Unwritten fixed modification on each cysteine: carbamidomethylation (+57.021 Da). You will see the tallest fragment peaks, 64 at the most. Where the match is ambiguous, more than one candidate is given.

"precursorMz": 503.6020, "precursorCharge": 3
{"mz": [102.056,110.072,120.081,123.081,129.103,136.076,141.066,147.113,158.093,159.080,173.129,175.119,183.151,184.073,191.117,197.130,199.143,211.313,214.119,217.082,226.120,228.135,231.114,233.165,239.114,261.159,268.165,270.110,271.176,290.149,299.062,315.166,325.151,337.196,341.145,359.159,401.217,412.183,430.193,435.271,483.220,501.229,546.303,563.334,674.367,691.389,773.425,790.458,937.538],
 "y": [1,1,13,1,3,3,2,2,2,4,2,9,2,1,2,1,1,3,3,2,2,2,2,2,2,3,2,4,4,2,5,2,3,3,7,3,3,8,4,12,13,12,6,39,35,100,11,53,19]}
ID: ASEAAAAFVQQFLR
Assignment confidence: 99%
Mods: none
Elemental formula: C68H105N19O20
Monoisotopic mass: 1507.7783 Da
Intensity explained: 89%
Backbone bonds with an ion: 9 of 13
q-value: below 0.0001
From protein: HEAT repeat-containing protein (BN1205_026320, B6KJ39)
Position in protein: 1000-1013
Order not fixed by the main ion series: A1-A4, F12-L13
Peak labels:
- 102.056: immonium E
- 120.081: immonium F
- 141.066: b2-H2O+
- 158.093: y1-NH3+
- 175.119: y1+
- 214.119: int(AAA)
- 217.082: int(SE)
- 228.135: int(VQ)
- 233.165: int(FL-CO)
- 261.159: int(FL)
- 270.110: b3-H2O+
- 271.176: y2-NH3+
- 290.149: int(AAF)
- 341.145: b4-H2O+
- 359.159: b4+
- 412.183: b5-H2O+
- 430.193: b5+
- 435.271: y3+
- 483.220: b6-H2O+
- 501.229: b6+
- 546.303: y4-NH3+
- 563.334: y4+
- 674.367: y5-NH3+
- 691.389: y5+
- 773.425: y6-NH3+
- 790.458: y6+
- 937.538: y7+

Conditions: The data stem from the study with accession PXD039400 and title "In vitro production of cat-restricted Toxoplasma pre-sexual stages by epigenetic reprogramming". Species listed for the study: Homo sapiens and Toxoplasma gondii RH. Recorded for this sample: strain: RH AP2XII-1 mAID / AP2XI-2 mAID; material: infected human foreskin fibroblast cells; genotype: AP2XII-1 and AP2XI-2 conditional double knockdown (auxin-inducible degron); treatment: indole-3-acetic acid (AP2 depletion); time: 48 h; medium: DMEM with 10% fetal bovine serum. Digestion was done with trypsin. These spectra were measured on Q Exactive HF.